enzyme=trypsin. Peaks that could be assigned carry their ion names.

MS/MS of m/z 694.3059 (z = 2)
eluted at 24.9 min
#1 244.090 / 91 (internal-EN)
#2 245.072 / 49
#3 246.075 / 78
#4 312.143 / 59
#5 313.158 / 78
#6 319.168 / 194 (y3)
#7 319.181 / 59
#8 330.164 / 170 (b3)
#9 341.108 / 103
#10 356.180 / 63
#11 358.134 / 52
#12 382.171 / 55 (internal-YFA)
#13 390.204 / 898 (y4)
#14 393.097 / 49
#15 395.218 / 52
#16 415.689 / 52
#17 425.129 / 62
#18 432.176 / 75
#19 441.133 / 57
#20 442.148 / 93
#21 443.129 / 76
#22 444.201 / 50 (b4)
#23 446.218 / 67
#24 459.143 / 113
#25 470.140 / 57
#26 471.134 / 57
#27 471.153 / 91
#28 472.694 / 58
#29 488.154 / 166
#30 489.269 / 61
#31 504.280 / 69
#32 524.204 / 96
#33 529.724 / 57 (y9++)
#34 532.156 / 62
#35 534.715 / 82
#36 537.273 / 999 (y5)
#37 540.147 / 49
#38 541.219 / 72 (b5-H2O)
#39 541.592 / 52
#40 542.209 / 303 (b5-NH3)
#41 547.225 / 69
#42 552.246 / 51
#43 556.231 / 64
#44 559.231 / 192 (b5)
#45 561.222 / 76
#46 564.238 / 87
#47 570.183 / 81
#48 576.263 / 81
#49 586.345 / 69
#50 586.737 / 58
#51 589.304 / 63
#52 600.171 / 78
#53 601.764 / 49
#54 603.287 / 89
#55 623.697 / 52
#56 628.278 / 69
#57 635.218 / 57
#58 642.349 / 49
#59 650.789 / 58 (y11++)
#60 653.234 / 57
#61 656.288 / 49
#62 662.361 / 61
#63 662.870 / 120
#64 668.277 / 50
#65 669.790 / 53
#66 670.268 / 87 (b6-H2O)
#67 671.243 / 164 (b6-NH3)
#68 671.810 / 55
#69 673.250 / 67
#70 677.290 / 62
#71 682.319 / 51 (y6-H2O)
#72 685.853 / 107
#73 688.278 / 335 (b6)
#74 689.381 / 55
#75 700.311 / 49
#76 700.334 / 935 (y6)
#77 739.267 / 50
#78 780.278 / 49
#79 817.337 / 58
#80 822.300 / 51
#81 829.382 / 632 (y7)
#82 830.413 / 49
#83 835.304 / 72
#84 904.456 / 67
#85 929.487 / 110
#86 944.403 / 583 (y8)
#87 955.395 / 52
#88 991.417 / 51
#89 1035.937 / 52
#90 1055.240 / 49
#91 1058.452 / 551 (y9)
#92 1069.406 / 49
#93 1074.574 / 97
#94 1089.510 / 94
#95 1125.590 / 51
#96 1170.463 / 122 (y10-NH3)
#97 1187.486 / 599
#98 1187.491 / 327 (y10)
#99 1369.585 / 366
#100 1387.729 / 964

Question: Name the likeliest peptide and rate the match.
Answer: SIENDEYFAGSR (firm)

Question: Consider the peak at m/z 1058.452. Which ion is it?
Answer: m/z 1058.452 corresponds to y9, i.e. the last 9 residues (NDEYFAGSR), charge 1+.

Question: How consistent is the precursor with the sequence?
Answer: Theory gives m/z 694.3099; the error is then -5.7 ppm.

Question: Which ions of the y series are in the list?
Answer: y3, y4, y5, y6, y7, y8, y9, y10 and y11.